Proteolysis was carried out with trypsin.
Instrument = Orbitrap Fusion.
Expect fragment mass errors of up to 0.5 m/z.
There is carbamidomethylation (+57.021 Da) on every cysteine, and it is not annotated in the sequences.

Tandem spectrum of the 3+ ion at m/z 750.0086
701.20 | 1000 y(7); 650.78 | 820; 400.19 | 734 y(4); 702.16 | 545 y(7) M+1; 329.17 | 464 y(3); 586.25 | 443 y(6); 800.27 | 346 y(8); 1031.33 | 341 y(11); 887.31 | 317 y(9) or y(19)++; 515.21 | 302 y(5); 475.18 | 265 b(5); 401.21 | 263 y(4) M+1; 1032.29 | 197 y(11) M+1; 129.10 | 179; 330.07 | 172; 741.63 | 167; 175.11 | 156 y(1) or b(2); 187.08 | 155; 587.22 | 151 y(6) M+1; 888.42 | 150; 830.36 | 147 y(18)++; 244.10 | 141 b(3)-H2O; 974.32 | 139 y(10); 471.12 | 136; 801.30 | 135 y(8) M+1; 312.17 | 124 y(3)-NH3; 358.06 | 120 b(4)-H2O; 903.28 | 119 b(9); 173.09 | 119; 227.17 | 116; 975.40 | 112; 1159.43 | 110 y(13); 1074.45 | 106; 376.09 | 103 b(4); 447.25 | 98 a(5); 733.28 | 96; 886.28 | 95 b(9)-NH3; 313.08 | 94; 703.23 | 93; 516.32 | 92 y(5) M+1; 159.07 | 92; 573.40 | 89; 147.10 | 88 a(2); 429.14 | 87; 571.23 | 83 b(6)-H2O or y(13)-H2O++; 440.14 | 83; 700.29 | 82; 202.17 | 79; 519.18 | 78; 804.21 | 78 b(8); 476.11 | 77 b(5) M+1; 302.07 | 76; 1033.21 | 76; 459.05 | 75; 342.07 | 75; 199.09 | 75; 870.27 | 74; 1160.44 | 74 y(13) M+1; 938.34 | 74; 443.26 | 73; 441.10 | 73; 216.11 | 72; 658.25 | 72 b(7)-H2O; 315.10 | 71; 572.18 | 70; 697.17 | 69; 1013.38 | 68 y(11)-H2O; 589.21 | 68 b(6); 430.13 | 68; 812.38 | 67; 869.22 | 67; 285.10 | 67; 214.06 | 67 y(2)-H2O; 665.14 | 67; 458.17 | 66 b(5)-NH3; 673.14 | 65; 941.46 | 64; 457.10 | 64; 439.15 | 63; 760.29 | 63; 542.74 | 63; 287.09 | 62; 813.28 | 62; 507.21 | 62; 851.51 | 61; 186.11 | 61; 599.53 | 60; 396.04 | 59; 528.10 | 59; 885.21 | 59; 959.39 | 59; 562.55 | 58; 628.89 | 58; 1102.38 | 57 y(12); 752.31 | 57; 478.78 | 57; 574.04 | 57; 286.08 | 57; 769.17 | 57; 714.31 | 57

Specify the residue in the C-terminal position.
Arginine, R.

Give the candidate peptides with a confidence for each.
- SSSNVNSQVGEGAGSSVDADAPGR, confident

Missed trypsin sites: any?
There are none.

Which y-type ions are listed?
y3, y4, y5, y6, y7, y8, y10, y11, y12, y13 and y18.

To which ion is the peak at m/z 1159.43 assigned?
The ion at m/z 1159.43 is y(13), corresponding to the last 13 residues (GAGSSVDADAPGR), charge 1+.

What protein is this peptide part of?
Proteasomal ubiquitin receptor ADRM1 homolog (Rpn13, Q7K2G1, Drosophila melanogaster), residues 217 to 240.